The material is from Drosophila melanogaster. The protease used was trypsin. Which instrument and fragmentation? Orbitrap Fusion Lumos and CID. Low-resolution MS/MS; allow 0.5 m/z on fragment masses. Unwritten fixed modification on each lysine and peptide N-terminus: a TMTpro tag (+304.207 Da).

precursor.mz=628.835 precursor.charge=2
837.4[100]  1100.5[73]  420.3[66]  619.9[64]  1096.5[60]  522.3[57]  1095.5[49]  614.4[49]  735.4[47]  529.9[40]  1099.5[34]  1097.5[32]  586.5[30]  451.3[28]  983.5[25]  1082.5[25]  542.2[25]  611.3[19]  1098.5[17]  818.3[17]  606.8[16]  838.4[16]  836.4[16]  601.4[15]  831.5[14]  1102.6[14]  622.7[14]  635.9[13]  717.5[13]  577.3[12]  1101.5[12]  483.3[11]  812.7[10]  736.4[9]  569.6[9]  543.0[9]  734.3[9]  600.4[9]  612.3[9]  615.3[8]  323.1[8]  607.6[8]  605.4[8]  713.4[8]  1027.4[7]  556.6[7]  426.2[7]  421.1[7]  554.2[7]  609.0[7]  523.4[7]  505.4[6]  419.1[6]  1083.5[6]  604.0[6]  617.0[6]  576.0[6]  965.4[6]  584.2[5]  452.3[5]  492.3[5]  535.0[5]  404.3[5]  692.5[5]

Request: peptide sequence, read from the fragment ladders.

The precursor is at m/z 628.835, its charge is 2+, and its neutral mass is 1255.655 Da.

The b series is read from the N-terminus and starts from a proton (1.007):
b1 420.3: +419.3 = D with the terminal +304.21
b3 735.4: +315.1 = possibly E + W (order not shown)
b4 836.4: +101.0 = T
b5 983.5: +147.1 = F
b6 1082.5: +99.0 = V
What is left from the last b ion to MH+ less water: 156.2 = R

Together the steps give D[315.1 Da]TFVR, with each open stretch written as its mass.

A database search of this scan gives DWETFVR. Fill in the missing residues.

WE accounts for the 315.1 gap (calc. 315.122).
Total: 1255.652 Da calculated, 1255.655 Da from the precursor.

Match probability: 0.98
Annotated peaks:
404.3 → y3-NH3
419.1 → y6^2+
420.3 → b1
421.1 → b1 isotope
505.4 → y4-NH3
522.3 → y4
523.4 → y4 isotope
619.9 → p-H2O^2+
735.4 → b3
736.4 → b3 isotope
836.4 → b4
837.4 → y6
838.4 → y6 isotope
965.4 → b5-H2O
983.5 → b5
1082.5 → b6
1083.5 → b6 isotope